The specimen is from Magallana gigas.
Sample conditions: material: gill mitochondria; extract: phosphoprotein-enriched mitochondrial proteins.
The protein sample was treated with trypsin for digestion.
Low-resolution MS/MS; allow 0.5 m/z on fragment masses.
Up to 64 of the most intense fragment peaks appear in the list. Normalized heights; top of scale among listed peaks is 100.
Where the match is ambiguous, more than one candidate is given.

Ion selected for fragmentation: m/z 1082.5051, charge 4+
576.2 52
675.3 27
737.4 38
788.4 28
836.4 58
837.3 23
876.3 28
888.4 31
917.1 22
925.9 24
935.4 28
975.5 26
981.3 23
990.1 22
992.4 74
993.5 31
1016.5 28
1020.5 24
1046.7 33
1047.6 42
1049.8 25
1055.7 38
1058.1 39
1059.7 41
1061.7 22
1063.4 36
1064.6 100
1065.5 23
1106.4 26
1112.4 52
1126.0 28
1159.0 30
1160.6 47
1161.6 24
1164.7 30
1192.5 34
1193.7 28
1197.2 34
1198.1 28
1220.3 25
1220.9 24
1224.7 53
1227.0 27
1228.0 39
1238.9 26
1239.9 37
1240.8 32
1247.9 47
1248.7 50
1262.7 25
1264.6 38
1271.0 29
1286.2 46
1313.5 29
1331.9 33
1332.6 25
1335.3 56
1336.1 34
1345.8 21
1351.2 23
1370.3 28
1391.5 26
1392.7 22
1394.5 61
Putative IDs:
1. HTHDNIDTAADNTMDVVQDLLQSLEEAASQ[+0.9840]AGVVNSM[+15.9949]IEK, 0.40
2. HTHDNIDTAADNTMDVVQDLLQSLEEAASQAGVVNSM[+15.9949]IEK picked at isotope +1, 0.20
3. HTHDNIDTAADNTMDVVQDLLQ[+0.9840]SLEEAASQAGVVNSM[+15.9949]IEK, 0.10
4. something else, 0.30
Neutral mass: 4325.991 Da
Annotation for the leading candidate: y6 at 737.4, y7 at 836.4, y7 isotope at 837.3, b16++ at 876.3, b17++ at 925.9, y8 at 935.4, y9-NH3 at 975.5, b18++ at 990.1, y9 at 992.4, y9 isotope at 993.5, b19++ at 1047.6, y10 at 1063.4, b21++ at 1160.6, b33+++ at 1164.7, y11 at 1192.5, y11 isotope at 1193.7, b22++ at 1224.7, y13-H2O at 1332.6, b39+++ at 1394.5